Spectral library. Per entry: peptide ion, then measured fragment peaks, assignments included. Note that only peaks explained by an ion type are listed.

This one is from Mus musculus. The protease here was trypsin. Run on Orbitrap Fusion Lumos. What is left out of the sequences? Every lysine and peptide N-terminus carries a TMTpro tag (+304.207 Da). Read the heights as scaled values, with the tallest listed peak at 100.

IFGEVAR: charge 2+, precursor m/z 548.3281
112.087 | 7 = imm(R-NH3); 120.080 | 35 = imm(F); 158.092 | 11 = y1-NH3; 175.119 | 78 = y1; 229.129 | 11 = y2-NH3; 246.155 | 9 = y2; 305.214 | 71 = tag ion; 328.198 | 7 = y3-NH3; 334.139 | 10 = int FGE; 345.224 | 29 = y3
390.303 | 35 = a1; 418.298 | 100 = b1; 433.206 | 6 = int FGEV; 514.262 | 6 = y5-NH3; 531.287 | 9 = y5; 565.365 | 10 = b2; 622.386 | 12 = b3; 661.334 | 6 = y6-NH3; 678.356 | 29 = y6; 723.434 | 10 = a4
751.429 | 64 = b4; 850.496 | 26 = b5
How sure: 95%